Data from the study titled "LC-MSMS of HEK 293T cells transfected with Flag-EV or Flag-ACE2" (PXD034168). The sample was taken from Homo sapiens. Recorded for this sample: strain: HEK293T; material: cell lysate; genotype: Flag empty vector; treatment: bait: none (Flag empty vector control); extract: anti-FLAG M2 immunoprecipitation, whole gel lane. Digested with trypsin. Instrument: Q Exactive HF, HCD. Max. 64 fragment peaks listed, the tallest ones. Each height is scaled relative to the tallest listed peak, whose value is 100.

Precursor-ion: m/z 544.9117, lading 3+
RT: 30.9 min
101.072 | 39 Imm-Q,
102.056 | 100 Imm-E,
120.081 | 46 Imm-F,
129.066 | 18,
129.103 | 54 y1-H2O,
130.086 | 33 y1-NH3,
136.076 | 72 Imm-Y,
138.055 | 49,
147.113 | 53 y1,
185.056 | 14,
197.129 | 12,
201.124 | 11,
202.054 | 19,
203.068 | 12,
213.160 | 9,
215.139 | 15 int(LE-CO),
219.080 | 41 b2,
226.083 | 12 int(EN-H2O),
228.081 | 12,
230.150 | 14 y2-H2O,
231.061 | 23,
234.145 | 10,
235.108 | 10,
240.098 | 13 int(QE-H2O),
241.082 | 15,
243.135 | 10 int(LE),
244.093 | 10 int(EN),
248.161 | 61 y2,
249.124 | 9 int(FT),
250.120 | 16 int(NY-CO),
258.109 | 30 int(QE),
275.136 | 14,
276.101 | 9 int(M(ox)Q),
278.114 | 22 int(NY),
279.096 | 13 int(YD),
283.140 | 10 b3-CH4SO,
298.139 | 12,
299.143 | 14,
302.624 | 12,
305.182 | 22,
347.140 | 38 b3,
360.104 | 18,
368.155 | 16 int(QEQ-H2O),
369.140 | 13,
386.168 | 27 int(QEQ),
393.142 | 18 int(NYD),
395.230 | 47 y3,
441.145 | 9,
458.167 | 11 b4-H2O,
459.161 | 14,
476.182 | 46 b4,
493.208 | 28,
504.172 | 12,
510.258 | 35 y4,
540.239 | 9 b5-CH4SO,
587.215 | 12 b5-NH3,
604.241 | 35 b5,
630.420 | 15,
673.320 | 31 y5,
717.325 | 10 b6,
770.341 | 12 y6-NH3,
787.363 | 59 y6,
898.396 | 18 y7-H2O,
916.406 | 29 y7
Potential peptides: {"AM(ox)QEQLENYDFTK": "very high, 99%"}
Mods: oxidation on M2
Precursor error: -0.3 ppm
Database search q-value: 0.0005
From protein: EH domain-containing protein 4 (EHD4, Q9H223)
Protein positions: 361-373
Taxon: Homo sapiens